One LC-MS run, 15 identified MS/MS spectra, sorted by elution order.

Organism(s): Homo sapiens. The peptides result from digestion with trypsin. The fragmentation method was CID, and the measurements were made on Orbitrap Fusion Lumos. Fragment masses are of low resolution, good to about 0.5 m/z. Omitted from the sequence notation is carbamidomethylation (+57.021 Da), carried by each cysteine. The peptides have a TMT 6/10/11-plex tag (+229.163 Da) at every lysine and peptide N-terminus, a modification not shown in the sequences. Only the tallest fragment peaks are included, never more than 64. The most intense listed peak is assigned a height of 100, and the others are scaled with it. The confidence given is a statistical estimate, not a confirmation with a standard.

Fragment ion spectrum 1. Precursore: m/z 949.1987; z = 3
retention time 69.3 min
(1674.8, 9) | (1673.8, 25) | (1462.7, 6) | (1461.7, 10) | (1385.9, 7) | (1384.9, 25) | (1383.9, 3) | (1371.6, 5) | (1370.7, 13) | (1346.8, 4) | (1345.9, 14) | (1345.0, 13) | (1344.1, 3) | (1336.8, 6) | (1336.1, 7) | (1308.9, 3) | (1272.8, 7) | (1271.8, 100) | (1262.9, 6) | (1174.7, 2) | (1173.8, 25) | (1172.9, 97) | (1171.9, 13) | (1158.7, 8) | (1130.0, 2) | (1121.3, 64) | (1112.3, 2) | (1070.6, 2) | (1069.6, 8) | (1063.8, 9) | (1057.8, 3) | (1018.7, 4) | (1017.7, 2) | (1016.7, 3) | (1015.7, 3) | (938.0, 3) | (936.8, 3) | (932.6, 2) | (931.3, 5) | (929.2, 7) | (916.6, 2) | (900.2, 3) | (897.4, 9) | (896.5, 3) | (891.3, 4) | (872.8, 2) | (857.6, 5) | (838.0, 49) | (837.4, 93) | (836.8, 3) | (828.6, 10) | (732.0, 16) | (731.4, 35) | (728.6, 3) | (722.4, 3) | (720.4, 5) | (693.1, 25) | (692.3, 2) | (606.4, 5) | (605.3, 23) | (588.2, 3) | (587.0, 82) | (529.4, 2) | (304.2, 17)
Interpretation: KIKDPDASKPEDWDER
Confidence in the match: 99%
Cleavages seen: 7 of 15
Protein match: Calreticulin (CALR, P27797)
Marked peaks: 304.2 is y2 | 529.4 is b3++ | 587.0 is b4++ | 605.3 is y4 | 606.4 is y4 isotope | 693.1 is b6++ | 720.4 is y5 | 722.4 is y10-H2O++ | 728.6 is b7++ | 731.4 is y10++ | 828.6 is y12-H2O++ | 837.4 is y12++ | 1057.8 is b3 | 1063.8 is b11++ | 1112.3 is b12-H2O++ | 1121.3 is b12++ | 1172.9 is b4 | 1173.8 is b4 isotope | 1262.9 is b14-H2O++ | 1271.8 is b14++ | 1384.9 is b6 | 1385.9 is b6 isotope | 1461.7 is y10 | 1462.7 is y10 isotope | 1673.8 is y12 | 1674.8 is y12 isotope

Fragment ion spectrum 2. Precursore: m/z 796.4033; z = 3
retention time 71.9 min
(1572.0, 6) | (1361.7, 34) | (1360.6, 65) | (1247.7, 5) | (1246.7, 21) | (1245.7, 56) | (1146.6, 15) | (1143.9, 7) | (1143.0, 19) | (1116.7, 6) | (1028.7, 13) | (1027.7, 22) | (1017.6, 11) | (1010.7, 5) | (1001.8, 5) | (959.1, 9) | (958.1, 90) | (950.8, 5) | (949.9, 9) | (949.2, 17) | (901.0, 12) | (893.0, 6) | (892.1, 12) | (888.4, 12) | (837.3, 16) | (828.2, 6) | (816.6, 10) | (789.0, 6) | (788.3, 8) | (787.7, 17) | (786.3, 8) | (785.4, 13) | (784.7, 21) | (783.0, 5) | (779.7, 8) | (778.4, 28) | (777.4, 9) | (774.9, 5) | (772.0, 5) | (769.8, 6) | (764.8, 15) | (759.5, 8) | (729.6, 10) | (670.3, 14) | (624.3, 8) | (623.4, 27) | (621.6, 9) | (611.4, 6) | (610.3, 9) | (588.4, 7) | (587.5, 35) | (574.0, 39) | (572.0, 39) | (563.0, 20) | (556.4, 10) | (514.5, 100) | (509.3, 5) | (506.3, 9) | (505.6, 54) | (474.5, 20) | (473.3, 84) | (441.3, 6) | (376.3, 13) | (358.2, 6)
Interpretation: AISEEEEEVDPNTQNPK
Confidence in the match: 99%
Cleavages seen: 12 of 16
Protein match: Huntingtin (HTT, P42858)
Marked peaks: 376.3 is y1 | 473.3 is y2 | 474.5 is y2 isotope | 509.3 is b7++ | 514.5 is y7++ | 563.0 is y8-H2O++ | 572.0 is y8++ | 574.0 is b8++ | 587.5 is y3 | 588.4 is y3 isotope | 621.6 is y9++ | 623.4 is b9++ | 729.6 is b11++ | 759.5 is b5 | 777.4 is b12-H2O++ | 816.6 is y5 | 828.2 is b13-H2O++ | 837.3 is b13++ | 888.4 is b6 | 892.1 is b14-H2O++ | 901.0 is b14++ | 949.2 is b15-H2O++ | 958.1 is b15++ | 1010.7 is y7-NH3 | 1017.6 is b7 | 1027.7 is y7 | 1028.7 is y7 isotope | 1146.6 is b8 | 1245.7 is b9 | 1246.7 is b9 isotope | 1360.6 is b10 | 1361.7 is b10 isotope | 1572.0 is b12

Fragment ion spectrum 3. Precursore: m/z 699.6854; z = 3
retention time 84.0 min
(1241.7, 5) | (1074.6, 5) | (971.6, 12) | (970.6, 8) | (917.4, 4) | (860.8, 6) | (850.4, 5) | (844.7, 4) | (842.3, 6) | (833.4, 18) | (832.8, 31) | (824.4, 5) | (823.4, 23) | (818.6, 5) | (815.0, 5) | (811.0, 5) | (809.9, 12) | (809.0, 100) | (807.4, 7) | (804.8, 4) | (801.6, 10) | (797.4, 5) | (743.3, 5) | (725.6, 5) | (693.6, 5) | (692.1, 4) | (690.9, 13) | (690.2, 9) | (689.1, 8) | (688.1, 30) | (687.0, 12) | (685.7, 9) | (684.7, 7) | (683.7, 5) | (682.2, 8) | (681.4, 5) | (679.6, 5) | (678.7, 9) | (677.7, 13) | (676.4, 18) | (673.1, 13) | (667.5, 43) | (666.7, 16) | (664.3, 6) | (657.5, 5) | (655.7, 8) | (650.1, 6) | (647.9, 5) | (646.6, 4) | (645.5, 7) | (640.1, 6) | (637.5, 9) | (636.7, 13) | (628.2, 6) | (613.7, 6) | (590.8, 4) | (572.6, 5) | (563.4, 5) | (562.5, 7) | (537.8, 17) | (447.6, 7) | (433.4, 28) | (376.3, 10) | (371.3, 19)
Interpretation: SEEIIDGTSEMNEGK
Confidence in the match: 90%
Cleavages seen: 8 of 14
Protein match: Sp110 nuclear body protein (SP110, Q9HB58)
Marked peaks: 376.3 is y1 | 433.4 is y2 | 537.8 is b8++ | 562.5 is y3 | 676.4 is y4 | 688.1 is b4 | 689.1 is b4 isotope | 801.6 is b5 | 807.4 is y5 | 832.8 is b13++ | 1074.6 is b8

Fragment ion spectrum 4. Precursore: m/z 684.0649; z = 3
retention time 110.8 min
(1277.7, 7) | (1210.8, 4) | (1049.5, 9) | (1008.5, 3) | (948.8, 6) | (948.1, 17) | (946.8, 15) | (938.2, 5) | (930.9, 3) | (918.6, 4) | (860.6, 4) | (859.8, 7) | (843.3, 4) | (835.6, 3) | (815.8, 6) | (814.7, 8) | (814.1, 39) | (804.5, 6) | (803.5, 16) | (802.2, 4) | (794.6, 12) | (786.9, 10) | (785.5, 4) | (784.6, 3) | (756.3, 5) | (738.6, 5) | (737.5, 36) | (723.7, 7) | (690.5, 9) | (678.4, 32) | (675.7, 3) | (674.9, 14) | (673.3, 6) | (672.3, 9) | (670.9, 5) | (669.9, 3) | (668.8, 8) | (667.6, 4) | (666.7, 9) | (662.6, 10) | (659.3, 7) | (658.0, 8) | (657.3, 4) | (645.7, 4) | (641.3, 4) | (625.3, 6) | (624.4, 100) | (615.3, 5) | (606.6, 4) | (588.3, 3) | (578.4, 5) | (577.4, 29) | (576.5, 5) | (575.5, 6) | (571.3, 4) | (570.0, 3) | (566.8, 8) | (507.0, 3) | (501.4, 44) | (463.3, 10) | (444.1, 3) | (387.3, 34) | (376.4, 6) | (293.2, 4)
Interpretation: KADLDMDLLNSK
Confidence in the match: 99%
Cleavages seen: 8 of 11
Protein match: Chromodomain-helicase-DNA-binding protein 8 (CHD8, Q9HCK8)
Marked peaks: 376.4 is y1 | 387.3 is b3++ | 463.3 is y2 | 501.4 is b5++ | 566.8 is b6++ | 577.4 is y3 | 578.4 is y3 isotope | 624.4 is b7++ | 678.4 is precursor-H2O+++ | 690.5 is y4 | 737.5 is b9++ | 794.6 is b10++ | 803.5 is y5 | 804.5 is y5 isotope | 918.6 is y6 | 1049.5 is y7 | 1277.7 is y9

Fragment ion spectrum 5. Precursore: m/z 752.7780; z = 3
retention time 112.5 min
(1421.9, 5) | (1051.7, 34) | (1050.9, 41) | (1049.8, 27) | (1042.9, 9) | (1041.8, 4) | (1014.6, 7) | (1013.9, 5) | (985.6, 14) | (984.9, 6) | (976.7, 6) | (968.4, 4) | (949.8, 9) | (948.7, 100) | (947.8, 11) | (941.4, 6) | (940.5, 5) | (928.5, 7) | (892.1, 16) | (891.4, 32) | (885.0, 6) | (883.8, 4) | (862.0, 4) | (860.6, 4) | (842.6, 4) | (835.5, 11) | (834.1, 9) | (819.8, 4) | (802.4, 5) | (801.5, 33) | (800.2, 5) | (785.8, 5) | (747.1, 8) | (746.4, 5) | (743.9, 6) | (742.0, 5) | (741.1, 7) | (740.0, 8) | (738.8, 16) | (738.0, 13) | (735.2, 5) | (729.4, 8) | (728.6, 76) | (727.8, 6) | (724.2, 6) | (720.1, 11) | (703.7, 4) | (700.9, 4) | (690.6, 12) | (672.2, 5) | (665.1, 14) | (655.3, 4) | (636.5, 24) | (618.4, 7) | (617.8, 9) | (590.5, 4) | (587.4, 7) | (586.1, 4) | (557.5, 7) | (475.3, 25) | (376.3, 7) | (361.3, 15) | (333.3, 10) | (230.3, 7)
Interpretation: MPEVDLKGPQIDVK
Confidence in the match: 99%
Cleavages seen: 9 of 13
Protein match: Protein AHNAK2 (AHNAK2, Q8IVF2)
Marked peaks: 333.3 is a1 | 361.3 is b1 | 376.3 is y1 | 475.3 is y2 | 587.4 is b3 | 590.5 is y3 | 636.5 is b7++ | 665.1 is b8++ | 672.2 is y8++ | 728.6 is y9++ | 801.5 is b5 | 802.4 is b5 isotope | 834.1 is b11++ | 835.5 is y11++ | 891.4 is b12++ | 928.5 is y6 | 948.7 is y13++ | 985.6 is y7

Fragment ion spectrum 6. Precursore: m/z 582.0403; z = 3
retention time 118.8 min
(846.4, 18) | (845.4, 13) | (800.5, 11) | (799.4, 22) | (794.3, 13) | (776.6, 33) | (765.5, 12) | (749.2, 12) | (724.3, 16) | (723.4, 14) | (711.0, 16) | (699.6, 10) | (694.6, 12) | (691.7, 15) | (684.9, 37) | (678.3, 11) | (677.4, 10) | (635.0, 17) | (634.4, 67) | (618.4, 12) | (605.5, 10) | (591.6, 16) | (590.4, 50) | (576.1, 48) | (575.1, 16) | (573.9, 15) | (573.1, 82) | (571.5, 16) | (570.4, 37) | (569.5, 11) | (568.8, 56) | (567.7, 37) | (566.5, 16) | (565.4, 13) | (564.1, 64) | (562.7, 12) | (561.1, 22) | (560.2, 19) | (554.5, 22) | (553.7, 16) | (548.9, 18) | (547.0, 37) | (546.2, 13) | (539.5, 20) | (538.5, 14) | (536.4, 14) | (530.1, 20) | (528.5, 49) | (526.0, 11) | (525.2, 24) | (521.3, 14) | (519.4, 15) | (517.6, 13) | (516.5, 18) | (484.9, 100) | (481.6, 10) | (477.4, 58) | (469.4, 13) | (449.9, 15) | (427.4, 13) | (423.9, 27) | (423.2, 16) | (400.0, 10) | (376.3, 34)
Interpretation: RLIAVADSVLTK
Confidence in the match: 99%
Cleavages seen: 6 of 11
Protein match: E3 ubiquitin-protein ligase RNF213 (RNF213, Q63HN8)
Marked peaks: 376.3 is y1 | 427.4 is b6++ | 477.4 is y2 | 484.9 is b7++ | 528.5 is b8++ | 576.1 is precursor-H2O+++ | 590.4 is y3 | 591.6 is y3 isotope | 634.4 is b10++ | 684.9 is b11++ | 776.6 is y5

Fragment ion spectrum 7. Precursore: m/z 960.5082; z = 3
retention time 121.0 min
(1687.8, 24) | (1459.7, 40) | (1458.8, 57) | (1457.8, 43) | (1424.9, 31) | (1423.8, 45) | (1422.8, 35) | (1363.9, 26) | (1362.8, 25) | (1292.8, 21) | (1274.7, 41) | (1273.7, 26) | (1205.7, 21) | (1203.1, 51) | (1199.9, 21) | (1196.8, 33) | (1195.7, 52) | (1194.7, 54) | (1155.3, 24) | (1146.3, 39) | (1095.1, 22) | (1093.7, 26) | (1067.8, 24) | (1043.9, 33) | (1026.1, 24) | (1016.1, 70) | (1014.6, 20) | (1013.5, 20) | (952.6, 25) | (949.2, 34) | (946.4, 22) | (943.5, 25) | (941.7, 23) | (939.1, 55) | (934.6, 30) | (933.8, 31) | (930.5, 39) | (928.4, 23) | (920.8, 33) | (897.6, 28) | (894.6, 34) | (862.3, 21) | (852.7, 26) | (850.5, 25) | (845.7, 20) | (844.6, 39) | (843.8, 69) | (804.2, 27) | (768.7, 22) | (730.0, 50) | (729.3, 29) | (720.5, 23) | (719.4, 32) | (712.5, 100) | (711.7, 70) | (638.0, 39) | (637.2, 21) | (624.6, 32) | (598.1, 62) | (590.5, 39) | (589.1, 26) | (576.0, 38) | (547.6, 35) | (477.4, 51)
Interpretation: KEETFTPMPSPYYMELTK
Confidence in the match: 99%
Cleavages seen: 11 of 17
Protein match: DNA replication complex GINS protein PSF2 (GINS2, Q9Y248)
Marked peaks: 477.4 is y2 | 547.6 is b5++ | 589.1 is y7++ or b6-H2O++ | 590.5 is y3 | 598.1 is b6++ | 719.4 is y4 | 729.3 is y10++ | 804.2 is b10++ | 850.5 is y5 | 852.7 is b11++ | 946.4 is b4 | 1013.5 is y6 | 1093.7 is b5 | 1194.7 is b6 | 1273.7 is y8 | 1274.7 is b7-NH3 | 1422.8 is b8 | 1457.8 is y10

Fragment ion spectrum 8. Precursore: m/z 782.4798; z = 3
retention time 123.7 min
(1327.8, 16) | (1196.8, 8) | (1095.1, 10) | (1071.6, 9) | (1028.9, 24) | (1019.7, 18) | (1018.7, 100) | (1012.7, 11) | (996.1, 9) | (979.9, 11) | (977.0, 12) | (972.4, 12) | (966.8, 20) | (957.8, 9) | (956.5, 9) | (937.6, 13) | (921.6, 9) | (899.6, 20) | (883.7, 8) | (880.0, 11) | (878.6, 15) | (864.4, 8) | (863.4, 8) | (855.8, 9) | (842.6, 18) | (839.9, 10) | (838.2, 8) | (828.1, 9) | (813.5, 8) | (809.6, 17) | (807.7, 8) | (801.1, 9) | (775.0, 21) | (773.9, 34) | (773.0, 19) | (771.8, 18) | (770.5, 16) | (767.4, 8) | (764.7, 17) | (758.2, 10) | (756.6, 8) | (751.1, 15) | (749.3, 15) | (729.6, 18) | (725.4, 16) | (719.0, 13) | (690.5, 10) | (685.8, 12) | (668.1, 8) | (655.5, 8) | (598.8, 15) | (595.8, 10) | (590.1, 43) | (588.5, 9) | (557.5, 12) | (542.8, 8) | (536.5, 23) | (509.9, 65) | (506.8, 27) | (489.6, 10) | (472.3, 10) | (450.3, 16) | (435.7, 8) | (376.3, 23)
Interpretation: SNAINIGLTTLPPVHVIK
Confidence in the match: 99%
Cleavages seen: 10 of 17
Protein match: FH1/FH2 domain-containing protein 1 (FHOD1, Q9Y613)
Marked peaks: 376.3 is y1 | 489.6 is y2 | 509.9 is y7++ | 557.5 is b9++ | 588.5 is y3 | 655.5 is b11-H2O++ | 729.6 is b5 | 842.6 is b6 | 899.6 is b7 | 921.6 is y6 | 1012.7 is b8 | 1018.7 is y7 | 1019.7 is y7 isotope | 1327.8 is b11

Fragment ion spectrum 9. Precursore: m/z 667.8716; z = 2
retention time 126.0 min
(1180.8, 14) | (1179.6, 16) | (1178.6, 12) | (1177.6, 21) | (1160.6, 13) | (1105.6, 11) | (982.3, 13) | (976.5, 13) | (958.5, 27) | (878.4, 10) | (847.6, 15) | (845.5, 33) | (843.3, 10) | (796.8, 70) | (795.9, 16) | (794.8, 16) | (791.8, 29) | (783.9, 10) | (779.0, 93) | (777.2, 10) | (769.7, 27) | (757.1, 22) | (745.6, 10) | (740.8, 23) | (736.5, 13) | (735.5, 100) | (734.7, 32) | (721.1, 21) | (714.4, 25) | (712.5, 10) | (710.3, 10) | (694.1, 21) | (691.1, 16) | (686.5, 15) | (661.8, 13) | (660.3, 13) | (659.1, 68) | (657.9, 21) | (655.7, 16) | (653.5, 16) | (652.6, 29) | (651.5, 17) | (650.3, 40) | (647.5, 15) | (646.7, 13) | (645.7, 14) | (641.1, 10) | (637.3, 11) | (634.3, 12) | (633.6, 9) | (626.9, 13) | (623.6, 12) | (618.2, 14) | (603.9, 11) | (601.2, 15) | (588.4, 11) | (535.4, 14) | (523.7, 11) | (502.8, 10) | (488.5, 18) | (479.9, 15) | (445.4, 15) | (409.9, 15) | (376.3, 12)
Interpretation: EEILMLMAR
Confidence in the match: 99%
Cleavages seen: 7 of 8
Protein match: Small ribosomal subunit protein mS39 (PTCD3, Q96EY7)
Marked peaks: 659.1 is precursor-H2O++ | 714.4 is b4 | 734.7 is y6 | 845.5 is b5 | 847.6 is y7 | 958.5 is b6 | 976.5 is y8 | 1160.6 is b8

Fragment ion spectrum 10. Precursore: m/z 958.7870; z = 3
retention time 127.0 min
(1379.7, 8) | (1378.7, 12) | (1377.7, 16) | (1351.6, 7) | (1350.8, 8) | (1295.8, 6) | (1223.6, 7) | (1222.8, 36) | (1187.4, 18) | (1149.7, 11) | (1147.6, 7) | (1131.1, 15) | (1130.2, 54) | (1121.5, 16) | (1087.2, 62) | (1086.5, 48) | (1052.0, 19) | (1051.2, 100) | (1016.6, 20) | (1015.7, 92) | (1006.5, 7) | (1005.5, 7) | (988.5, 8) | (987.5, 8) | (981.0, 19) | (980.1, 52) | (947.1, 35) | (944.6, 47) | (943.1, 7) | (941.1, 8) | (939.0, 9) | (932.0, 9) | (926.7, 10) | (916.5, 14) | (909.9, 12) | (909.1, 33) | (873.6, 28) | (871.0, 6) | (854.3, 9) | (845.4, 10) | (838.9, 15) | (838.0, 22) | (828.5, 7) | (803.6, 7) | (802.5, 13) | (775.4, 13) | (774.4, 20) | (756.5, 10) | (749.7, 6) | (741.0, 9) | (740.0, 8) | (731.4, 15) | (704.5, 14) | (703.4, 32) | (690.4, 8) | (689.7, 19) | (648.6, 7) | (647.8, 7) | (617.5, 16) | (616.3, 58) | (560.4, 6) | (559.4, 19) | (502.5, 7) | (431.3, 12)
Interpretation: GPADMASQCWGAAAAAAAAAAASGGAQQR
Confidence in the match: 90%
Cleavages seen: 14 of 28
Protein match: AT-rich interactive domain-containing protein 1A (ARID1A, O14497)
Marked peaks: 431.3 is y3 | 502.5 is y4 | 559.4 is y5 | 560.4 is y5 isotope | 616.3 is y6 | 617.5 is y6 isotope | 703.4 is y7 | 704.5 is y7 isotope | 756.5 is y8-H2O | 774.4 is y8 | 775.4 is y8 isotope | 802.5 is b14++ | 828.5 is y9-NH3 | 838.0 is b15++ | 845.4 is y9 | 873.6 is b16++ | 909.1 is b17++ | 916.5 is y10 | 944.6 is y21++ or b18++ | 980.1 is b19++ | 1015.7 is b20++ | 1051.2 is b21++ | 1086.5 is b22++ | 1130.2 is b23++ | 1147.6 is b9 | 1149.7 is b24-H2O++ | 1187.4 is b25++ | 1222.8 is b26++ | 1350.8 is b28++

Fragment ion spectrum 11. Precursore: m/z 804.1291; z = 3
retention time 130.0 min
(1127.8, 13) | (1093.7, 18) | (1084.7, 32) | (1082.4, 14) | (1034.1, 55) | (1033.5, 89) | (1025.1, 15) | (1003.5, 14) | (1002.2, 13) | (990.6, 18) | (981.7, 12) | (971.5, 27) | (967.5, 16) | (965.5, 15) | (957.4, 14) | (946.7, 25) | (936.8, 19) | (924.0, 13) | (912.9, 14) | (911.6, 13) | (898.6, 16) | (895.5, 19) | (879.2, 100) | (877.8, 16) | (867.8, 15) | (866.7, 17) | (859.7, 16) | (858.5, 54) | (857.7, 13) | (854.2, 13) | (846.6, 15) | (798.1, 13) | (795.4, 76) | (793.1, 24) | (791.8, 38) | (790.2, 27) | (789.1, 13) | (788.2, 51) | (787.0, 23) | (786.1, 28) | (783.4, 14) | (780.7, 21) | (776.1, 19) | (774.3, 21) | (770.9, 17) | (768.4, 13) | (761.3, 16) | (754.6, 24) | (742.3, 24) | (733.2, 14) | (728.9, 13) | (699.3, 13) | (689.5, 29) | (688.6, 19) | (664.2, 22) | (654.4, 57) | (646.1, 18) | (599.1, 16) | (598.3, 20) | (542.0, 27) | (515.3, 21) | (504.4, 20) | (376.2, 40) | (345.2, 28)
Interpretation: DPPDPYVSLLLLPDKNR
Confidence in the match: 99%
Cleavages seen: 8 of 16
Protein match: Extended synaptotagmin-1 (ESYT1, Q9BSJ8)
Marked peaks: 345.2 is b1 | 376.2 is b5++ | 542.0 is b8-H2O++ | 654.4 is b4 | 664.2 is b10++ | 761.3 is y4 | 858.5 is y5 | 859.7 is y5 isotope | 879.2 is y13++ | 936.8 is y14++ | 971.5 is y6 | 1033.5 is y16++ | 1084.7 is y7

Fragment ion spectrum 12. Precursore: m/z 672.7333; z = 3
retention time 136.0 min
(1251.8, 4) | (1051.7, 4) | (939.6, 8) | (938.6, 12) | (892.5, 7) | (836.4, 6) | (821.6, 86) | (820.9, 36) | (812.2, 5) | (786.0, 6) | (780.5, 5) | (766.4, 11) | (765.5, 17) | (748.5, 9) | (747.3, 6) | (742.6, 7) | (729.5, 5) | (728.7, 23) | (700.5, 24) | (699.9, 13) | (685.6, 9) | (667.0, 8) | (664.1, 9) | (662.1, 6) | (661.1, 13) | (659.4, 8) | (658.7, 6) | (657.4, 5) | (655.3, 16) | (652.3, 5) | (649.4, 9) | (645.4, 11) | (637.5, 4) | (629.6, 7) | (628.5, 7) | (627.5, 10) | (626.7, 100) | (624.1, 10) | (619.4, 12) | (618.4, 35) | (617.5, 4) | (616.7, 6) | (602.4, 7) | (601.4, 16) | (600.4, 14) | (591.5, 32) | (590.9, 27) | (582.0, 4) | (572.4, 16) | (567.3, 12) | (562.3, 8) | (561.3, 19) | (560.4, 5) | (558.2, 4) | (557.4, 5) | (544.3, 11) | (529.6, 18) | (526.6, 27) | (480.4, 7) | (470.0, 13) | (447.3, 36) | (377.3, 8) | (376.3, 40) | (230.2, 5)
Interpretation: TILGAGPVLEAFGNAK
Confidence in the match: 99%
Cleavages seen: 11 of 15
Protein match: Unconventional myosin-IXb (MYO9B, Q13459)
Marked peaks: 376.3 is y1 | 377.3 is y1 isotope | 447.3 is y2 | 470.0 is b8++ | 526.6 is b9++ | 544.3 is y3-NH3 | 557.4 is b3 | 561.3 is y3 | 562.3 is y3 isotope | 582.0 is b10-H2O++ | 590.9 is b10++ | 600.4 is y4-H2O | 601.4 is y4-NH3 | 602.4 is y4-NH3 isotope | 618.4 is y4 | 619.4 is y4 isotope | 626.7 is b11++ | 685.6 is b5 | 699.9 is b12++ | 728.7 is b13++ | 742.6 is b6 | 748.5 is y5-NH3 | 765.5 is y5 | 766.4 is y5 isotope | 820.9 is b15++ | 836.4 is y6 | 938.6 is b8 | 939.6 is b8 isotope | 1051.7 is b9 | 1251.8 is b11

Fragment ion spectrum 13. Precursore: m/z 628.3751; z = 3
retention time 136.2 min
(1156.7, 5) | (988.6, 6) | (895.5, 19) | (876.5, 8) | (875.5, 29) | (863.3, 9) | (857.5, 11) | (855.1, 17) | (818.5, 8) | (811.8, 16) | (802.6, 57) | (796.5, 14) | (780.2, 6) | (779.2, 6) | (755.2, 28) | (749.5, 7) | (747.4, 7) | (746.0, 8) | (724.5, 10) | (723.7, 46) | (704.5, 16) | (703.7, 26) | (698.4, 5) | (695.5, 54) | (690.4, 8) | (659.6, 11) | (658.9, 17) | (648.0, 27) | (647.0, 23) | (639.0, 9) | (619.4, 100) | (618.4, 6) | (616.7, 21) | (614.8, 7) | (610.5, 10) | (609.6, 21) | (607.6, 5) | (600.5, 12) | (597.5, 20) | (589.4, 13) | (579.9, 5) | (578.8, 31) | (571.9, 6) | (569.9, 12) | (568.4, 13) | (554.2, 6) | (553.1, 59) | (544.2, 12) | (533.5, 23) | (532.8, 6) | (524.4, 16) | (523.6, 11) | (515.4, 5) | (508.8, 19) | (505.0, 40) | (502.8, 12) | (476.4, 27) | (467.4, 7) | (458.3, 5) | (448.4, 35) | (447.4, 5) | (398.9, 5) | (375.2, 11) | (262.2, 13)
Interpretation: LPGAIDVIGQTITISR
Confidence in the match: 90%
Cleavages seen: 11 of 15
Protein match: Pre-mRNA 3'-end-processing factor FIP1 (FIP1L1, Q6UN15)
Marked peaks: 262.2 is y2 | 375.2 is y3 | 448.4 is b7++ | 458.3 is y4-H2O | 476.4 is y4 | 505.0 is b8++ | 524.4 is b9-H2O++ | 533.5 is b9++ | 544.2 is y10++ | 568.4 is b4 | 589.4 is y5 | 597.5 is b10++ | 639.0 is b11-H2O++ | 648.0 is b11++ | 658.9 is y12++ | 690.4 is y6 | 695.5 is b12-H2O++ | 746.0 is b13-H2O++ | 755.2 is b13++ | 796.5 is b6 | 802.6 is b14-H2O++ | 811.8 is b14++ | 818.5 is y7 | 855.1 is b15++ | 875.5 is y8 | 876.5 is y8 isotope | 895.5 is b7 | 988.6 is y9

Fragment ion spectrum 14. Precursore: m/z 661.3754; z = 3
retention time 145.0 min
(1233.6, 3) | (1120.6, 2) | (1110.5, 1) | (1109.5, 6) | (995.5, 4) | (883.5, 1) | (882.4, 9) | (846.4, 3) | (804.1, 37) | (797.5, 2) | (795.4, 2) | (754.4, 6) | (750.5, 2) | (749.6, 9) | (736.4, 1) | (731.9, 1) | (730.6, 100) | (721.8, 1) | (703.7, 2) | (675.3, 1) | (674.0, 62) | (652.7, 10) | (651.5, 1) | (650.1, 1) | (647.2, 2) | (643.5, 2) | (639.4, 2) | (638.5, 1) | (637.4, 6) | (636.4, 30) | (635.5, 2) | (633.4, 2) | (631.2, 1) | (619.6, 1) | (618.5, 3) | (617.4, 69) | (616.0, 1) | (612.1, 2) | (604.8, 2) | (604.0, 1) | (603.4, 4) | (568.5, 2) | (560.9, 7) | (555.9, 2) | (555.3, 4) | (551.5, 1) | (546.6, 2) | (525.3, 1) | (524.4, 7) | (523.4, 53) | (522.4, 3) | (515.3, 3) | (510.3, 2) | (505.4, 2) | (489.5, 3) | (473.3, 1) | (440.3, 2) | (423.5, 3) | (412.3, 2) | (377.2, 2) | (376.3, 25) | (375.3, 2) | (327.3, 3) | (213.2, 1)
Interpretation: GYDAPLCNLLLFK
Confidence in the match: 99%
Cleavages seen: 6 of 12
Protein match: Long-chain-fatty-acid--CoA ligase 4 (ACSL4, O60488)
Marked peaks: 376.3 is y1 | 377.2 is y1 isotope | 505.4 is y2-H2O | 523.4 is y2 | 524.4 is y2 isotope | 560.9 is b8++ | 617.4 is b9++ | 636.4 is y3 | 637.4 is y3 isotope | 674.0 is y9++ or b10++ | 730.6 is b11++ | 749.6 is y4 | 750.5 is y4 isotope | 804.1 is b12++ | 846.4 is b6 | 1120.6 is b8 | 1233.6 is b9

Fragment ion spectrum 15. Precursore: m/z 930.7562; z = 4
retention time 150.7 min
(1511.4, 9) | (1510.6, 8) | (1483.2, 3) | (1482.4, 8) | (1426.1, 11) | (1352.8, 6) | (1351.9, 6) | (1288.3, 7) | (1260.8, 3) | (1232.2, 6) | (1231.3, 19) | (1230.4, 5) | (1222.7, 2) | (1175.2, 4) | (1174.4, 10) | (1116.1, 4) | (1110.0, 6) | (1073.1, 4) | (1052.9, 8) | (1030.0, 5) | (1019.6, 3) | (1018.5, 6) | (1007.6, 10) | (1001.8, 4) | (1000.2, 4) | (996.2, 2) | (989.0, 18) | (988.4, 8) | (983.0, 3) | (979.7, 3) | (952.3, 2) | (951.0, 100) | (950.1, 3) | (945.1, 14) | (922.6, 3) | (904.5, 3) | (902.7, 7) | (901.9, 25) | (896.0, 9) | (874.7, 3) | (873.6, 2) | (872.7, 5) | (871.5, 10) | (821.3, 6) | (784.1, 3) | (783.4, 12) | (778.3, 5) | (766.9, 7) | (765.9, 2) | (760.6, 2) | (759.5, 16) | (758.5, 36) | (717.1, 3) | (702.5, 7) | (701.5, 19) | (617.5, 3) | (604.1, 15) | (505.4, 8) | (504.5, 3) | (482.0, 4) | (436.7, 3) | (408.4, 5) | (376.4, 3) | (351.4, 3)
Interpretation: KEVFPFPEVSQDELNEINQFLGPVEK
Confidence in the match: 99%
Cleavages seen: 13 of 25
Protein match: Complex I assembly factor ACAD9, mitochondrial (ACAD9, Q9H845)
Marked peaks: 351.4 is y4++ | 376.4 is y1 | 408.4 is b3++ | 482.0 is b4++ | 505.4 is y2 | 604.1 is b6++ | 701.5 is y4 | 702.5 is y4 isotope | 717.1 is b8++ | 758.5 is y5 | 759.5 is y5 isotope | 871.5 is y6 | 872.7 is y6 isotope | 996.2 is b13++ | 1018.5 is y7 | 1019.6 is y7 isotope | 1174.4 is b16++ | 1260.8 is y9 | 1351.9 is b19++ | 1510.6 is b22++